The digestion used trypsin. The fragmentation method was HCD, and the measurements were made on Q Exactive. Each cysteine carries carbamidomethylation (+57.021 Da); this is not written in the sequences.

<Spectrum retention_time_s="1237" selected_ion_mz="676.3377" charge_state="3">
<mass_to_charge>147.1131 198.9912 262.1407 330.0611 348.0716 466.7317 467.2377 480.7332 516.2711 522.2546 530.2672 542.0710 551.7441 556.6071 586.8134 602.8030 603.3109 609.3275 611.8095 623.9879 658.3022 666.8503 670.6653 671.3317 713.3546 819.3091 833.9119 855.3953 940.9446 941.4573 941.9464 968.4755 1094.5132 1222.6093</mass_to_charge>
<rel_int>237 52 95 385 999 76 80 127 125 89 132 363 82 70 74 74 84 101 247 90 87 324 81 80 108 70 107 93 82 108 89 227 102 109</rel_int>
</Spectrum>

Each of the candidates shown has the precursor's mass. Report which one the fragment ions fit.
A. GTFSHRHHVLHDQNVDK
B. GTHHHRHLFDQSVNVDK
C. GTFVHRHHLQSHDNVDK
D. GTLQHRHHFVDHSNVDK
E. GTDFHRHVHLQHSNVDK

Answer: A
Count the b and y ions that match: 12 for A, 4 for B, 4 for C, 4 for D and 4 for E.

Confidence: confident, 99%
Matched peaks:
  147.1131 y_1
  262.1407 y_2
  480.7332 b_8 2+
  530.2672 b_9 2+
  586.8134 b_10 2+
  602.8030 y_10 2+
  603.3109 y_5
  670.6653 precursor-NH3 3+
  671.3317 y_11 2+
  833.9119 b_14 2+
  855.3953 y_7
  940.9446 b_16 2+
  968.4755 y_8